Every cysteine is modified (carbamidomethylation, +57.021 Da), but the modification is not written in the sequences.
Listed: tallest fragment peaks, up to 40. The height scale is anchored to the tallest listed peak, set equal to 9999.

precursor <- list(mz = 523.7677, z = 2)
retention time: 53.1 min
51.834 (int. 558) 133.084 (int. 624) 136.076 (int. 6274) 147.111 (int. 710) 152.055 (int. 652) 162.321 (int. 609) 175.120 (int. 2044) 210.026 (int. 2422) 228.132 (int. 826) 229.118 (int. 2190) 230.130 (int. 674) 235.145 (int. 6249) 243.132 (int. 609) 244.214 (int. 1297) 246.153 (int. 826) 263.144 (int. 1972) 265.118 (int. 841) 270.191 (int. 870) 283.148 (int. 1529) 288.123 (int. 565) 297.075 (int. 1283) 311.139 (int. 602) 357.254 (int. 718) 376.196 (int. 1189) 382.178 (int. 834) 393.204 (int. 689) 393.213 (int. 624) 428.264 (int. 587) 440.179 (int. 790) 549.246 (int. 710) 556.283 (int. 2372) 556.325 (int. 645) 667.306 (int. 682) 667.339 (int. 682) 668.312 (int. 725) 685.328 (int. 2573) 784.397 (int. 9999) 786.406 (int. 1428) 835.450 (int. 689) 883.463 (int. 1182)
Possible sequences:
1. YVVEYFAR (99%)
Backbone bonds with an ion: 6 of 7
Taxon: Chlamydomonas reinhardtii
Stretches of unproven order: Y5-F6
Ions assigned: 175.120 (y(1) +R), 246.153 (y(2) +A), 556.283 (y(4) +YF), 685.328 (y(5) +E), 784.397 (y(6) +V), 883.463 (y(7) +V), 263.144 (b(2) +YV), 376.196 (y(3)-17), 668.312 (y(5)-17), 235.145 (a(2)), 229.118 (int. VE), 311.139 (int. YF), 440.179 (int. EYF), 136.076 (imm Y)

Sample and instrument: This sample is of Chlamydomonas reinhardtii origin. Sample conditions: strain: CC-503 cw92 mt+; material: cells; extract: nuclear proteins; medium: TAP medium; time: 24 h. Proteins were proteolysed with trypsin. Spectrometer: maXis.